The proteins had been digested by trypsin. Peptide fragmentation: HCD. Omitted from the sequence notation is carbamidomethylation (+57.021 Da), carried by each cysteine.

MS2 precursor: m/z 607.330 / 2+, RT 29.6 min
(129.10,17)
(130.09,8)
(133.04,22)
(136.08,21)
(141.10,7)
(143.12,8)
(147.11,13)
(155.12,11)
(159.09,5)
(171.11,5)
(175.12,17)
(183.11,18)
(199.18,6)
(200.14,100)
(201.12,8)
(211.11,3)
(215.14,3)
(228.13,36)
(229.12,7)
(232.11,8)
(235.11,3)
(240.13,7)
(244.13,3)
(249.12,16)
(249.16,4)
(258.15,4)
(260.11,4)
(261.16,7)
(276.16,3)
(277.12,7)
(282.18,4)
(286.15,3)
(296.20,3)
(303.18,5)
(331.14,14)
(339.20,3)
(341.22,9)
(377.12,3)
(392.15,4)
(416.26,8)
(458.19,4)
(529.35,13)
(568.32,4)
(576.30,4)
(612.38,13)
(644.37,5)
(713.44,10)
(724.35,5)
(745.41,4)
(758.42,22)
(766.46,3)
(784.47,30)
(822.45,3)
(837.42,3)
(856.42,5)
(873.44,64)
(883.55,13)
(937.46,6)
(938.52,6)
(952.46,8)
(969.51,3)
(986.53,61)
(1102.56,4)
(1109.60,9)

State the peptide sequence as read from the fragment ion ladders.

At charge 2+, a precursor m/z of 607.330 gives a neutral mass of 1212.645 Da.

y fragments, read from the C-terminus, starting with one water and one proton (19.018):
y1 175.12: +156.10 = R
y2 303.18: +128.06 = Q
y3 416.26: +113.08 = L/I
y4 529.35: +113.09 = L/I
y5 644.37: +115.02 = D
y6 758.42: +114.05 = N
y7 873.44: +115.02 = D
y8 986.53: +113.09 = L/I
From the last y ion to the whole peptide (MH+): 227.12 = a gap that could be A + R, or L/I + N, or Q + V

b series, read from the N-terminus, starting from a proton (1.007):
b2 228.13: +227.12 = a gap that could be A + R, or L/I + N, or Q + V
b3 341.22: +113.09 = L/I

Together the steps give {227.12}LDNDLLQR, with each open stretch written as its mass. Any L could be I.

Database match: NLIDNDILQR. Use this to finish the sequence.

NL weighs 227.127, for the gap of 227.12.
Its calculated mass is 1212.646 Da, and the precursor gives 1212.645.

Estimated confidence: firm
Peaks accounted for: y1 (175.12), a2 (200.14), internal ID-CO (201.12), b2-NH3 (211.11), b2 (228.13), internal ID (229.12), y2-NH3 (286.15), y2 (303.18), b3 (341.22), y3 (416.26), internal IDND (458.19), y4 (529.35), y5 (644.37), y6 (758.42), y7-NH3 (856.42), y7 (873.44), y8-NH3 (969.51), y8 (986.53)